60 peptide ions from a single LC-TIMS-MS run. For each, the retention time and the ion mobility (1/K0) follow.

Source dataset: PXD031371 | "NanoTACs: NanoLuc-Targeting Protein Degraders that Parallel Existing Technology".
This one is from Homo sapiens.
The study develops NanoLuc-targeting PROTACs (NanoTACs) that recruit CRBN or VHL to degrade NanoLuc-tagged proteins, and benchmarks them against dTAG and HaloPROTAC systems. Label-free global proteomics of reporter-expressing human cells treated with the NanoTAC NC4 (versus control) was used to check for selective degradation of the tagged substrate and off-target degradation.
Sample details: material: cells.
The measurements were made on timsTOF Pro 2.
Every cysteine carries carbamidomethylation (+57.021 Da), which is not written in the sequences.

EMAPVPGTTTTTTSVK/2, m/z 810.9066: 53.9 min, 1/K0 1.010
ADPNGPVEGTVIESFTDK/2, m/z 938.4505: 86.8 min, 1/K0 1.102
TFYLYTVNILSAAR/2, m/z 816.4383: 103.6 min, 1/K0 1.042
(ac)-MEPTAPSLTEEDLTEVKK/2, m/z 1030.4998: 86.3 min, 1/K0 1.161
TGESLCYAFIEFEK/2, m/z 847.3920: 97.4 min, 1/K0 1.052
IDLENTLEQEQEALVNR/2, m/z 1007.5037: 97.8 min, 1/K0 1.133
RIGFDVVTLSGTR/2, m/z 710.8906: 75.6 min, 1/K0 0.978
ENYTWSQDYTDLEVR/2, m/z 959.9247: 87.6 min, 1/K0 1.090
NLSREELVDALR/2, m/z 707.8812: 68.1 min, 1/K0 0.975
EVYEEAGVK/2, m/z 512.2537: 39.1 min, 1/K0 0.807
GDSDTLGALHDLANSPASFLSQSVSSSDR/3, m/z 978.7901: 103.4 min, 1/K0 0.985
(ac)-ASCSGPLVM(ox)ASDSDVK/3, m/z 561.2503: 83.4 min, 1/K0 0.825
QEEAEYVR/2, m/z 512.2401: 33.9 min, 1/K0 0.837
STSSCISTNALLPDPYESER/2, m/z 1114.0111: 85.0 min, 1/K0 1.200
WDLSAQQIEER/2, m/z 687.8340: 72.7 min, 1/K0 0.931
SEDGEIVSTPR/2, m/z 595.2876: 43.3 min, 1/K0 0.894
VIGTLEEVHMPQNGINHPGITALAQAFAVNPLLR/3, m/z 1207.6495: 108.6 min, 1/K0 1.179
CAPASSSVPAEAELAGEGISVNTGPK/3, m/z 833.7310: 83.0 min, 1/K0 1.048
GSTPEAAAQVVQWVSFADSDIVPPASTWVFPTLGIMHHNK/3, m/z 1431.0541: 116.5 min, 1/K0 1.347
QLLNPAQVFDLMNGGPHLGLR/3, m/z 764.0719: 108.8 min, 1/K0 1.005
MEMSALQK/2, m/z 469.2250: 43.7 min, 1/K0 0.794
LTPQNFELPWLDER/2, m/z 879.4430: 104.5 min, 1/K0 1.054
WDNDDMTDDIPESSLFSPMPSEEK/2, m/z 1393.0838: 101.8 min, 1/K0 1.298
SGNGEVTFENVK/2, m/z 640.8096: 48.7 min, 1/K0 0.888
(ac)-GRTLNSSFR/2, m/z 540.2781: 38.1 min, 1/K0 0.869
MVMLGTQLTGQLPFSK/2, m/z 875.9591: 100.0 min, 1/K0 1.106
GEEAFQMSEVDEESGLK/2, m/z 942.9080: 77.4 min, 1/K0 1.067
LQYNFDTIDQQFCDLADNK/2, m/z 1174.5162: 101.4 min, 1/K0 1.220
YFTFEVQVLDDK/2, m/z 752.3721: 96.3 min, 1/K0 1.002
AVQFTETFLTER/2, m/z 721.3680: 85.5 min, 1/K0 0.977
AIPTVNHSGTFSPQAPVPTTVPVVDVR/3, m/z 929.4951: 89.8 min, 1/K0 0.946
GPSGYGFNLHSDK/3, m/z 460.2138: 48.5 min, 1/K0 0.693
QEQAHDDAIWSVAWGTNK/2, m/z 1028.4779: 81.9 min, 1/K0 1.160
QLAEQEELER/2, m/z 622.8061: 45.5 min, 1/K0 0.890
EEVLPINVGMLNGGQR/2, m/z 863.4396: 93.9 min, 1/K0 1.060
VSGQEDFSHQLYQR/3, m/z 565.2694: 53.2 min, 1/K0 0.795
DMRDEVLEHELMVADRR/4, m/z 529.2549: 76.4 min, 1/K0 0.790
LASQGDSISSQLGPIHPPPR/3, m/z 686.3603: 67.2 min, 1/K0 0.914
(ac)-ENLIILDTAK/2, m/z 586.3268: 102.9 min, 1/K0 0.884
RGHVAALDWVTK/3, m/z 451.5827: 56.6 min, 1/K0 0.751
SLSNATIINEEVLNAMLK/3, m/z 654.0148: 105.4 min, 1/K0 0.895
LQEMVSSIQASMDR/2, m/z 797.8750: 75.3 min, 1/K0 1.005
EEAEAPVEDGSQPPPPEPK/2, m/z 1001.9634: 50.7 min, 1/K0 1.092
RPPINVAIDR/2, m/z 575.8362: 47.9 min, 1/K0 0.890
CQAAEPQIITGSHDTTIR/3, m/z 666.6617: 56.3 min, 1/K0 0.919
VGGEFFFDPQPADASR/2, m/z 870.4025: 89.3 min, 1/K0 1.033
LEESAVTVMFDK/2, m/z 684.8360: 81.0 min, 1/K0 0.927
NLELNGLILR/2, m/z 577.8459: 90.3 min, 1/K0 0.882
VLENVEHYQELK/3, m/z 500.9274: 56.0 min, 1/K0 0.796
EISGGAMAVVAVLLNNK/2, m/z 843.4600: 109.7 min, 1/K0 1.162
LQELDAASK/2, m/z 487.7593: 38.6 min, 1/K0 0.801
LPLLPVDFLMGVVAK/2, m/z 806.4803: 118.0 min, 1/K0 1.061
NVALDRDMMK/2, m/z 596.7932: 46.9 min, 1/K0 0.876
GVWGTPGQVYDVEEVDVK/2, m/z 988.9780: 90.8 min, 1/K0 1.110
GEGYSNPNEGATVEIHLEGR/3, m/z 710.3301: 64.7 min, 1/K0 0.975
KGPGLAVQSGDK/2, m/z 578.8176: 14.3 min, 1/K0 0.853
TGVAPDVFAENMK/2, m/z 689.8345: 73.4 min, 1/K0 0.942
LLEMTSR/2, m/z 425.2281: 44.5 min, 1/K0 0.765
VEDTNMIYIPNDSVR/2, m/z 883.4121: 79.3 min, 1/K0 1.025
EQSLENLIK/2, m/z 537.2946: 67.6 min, 1/K0 0.846